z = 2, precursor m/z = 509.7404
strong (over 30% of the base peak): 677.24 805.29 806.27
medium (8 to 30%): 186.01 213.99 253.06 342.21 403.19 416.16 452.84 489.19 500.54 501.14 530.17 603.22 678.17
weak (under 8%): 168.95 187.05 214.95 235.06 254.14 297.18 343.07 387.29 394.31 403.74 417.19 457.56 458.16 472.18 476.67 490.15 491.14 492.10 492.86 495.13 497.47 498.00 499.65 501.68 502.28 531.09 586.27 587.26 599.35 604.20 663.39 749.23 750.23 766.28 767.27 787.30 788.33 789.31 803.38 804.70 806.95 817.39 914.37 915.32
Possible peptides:
- NVQFNYPH	0.99
Molecular formula: C47H63N13O13
Calculated mass: 1017.4668 Da
Share of listed intensity explained: 78%
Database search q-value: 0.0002
Protein: Inter-alpha-trypsin inhibitor heavy chain H2 (ITIH2, P19823)
Residues: 500-507
Neutral mass: 1017.466 Da
Peptide ends: one end was not made by the enzyme
Order not fixed by the main ion series: P7-H8
Peak identities: a2 (186.01), b2 (213.99), y2 (253.06), b3 (342.21), y6^2 (403.19), y3 (416.16), y3 13C (417.19), y7^2 (452.84), b4 (489.19), precursor-H2O^2 (500.54), y4 (530.17), y4 13C (531.09), b5-NH3 (586.27), b5 (603.22), b5 13C (604.20), y5 (677.24), y5 13C (678.17), b6-NH3 (749.23), b6-NH3 13C (750.23), b6 (766.28), b6 13C (767.27), y6-NH3 (788.33), y6-NH3 13C (789.31), y6 (805.29), y6 13C (806.27)

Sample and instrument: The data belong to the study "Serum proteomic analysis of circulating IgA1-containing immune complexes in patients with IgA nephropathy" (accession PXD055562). organism=Homo sapiens. Experimental condition: material: blood serum; extract: monomeric IgA1 fraction. The protease here was trypsin. Instrument: LTQ Orbitrap Velos. Expect fragment mass errors of up to 0.5 m/z.